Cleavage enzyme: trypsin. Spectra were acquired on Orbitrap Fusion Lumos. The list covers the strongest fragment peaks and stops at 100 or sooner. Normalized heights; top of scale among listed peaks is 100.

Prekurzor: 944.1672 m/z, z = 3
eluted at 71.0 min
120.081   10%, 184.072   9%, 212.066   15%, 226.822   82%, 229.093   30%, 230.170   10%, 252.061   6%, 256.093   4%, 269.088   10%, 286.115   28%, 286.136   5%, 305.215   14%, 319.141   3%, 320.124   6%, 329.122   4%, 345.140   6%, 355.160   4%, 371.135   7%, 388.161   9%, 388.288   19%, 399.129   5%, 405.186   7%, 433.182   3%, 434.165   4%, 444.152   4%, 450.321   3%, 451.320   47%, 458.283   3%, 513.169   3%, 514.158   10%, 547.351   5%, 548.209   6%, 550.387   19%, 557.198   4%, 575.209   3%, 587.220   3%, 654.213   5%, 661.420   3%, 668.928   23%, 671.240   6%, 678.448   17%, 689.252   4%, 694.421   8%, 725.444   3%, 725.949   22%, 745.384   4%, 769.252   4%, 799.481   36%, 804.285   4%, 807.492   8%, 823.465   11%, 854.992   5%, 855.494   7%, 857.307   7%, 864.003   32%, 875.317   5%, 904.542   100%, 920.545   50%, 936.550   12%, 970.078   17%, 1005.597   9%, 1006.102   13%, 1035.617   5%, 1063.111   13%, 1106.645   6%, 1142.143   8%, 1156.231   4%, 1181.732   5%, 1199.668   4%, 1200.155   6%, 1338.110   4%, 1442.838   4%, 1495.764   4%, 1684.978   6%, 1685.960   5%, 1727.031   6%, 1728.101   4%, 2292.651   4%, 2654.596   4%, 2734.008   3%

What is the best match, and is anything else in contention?
NNGFDGTDAVLEFNK(+304.21)PEQVK(+304.21) - 99%

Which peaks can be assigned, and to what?
451.32 y1 +K(+304.21); 550.39 y2 +V; 678.45 y3 +Q; 807.49 y4 +E; 904.54 y5 +P; 668.93 y6^2 +K(+304.21); 725.95 y7^2 +N; 799.48 y8^2 +F; 864.00 y9^2 +E; 920.55 y10^2 +L; 970.08 y11^2 +V; 1005.60 y12^2 +A; 1063.11 y13^2 +D; 1142.14 y15^2 +GT; 1199.67 y16^2 +D; 229.09 b2 +NN; 286.12 b3 +G; 433.18 b4 +F; 548.21 b5 +D; 661.42 y3-17; 854.99 y9-18^2; 855.49 y9-17^2; 212.07 b2-17; 269.09 b3-17; 587.22 b6-18; 689.25 b7-17; 804.29 b8-17; 875.32 b9-17; 405.19 a4; 319.14 internal NGF; 320.12 internal GFD; 345.14 internal GTDA; 355.16 internal PEQ; 434.17 internal NGFD; 547.35 internal NK(+304.21); 694.42 internal FNK(+304.21); 823.47 internal EFNK(+304.21); 120.08 immonium F; 305.22 whole tag; 1006.10 y12^2 13C

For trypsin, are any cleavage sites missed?
There are none.

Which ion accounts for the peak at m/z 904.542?
m/z 904.542 = y5; the last 5 residues (PEQVK), charge 1+.

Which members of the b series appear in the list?
b2, b3, b4 and b5.

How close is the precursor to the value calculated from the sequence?
The theoretical m/z is 944.1671, which gives an error of +0.1 ppm.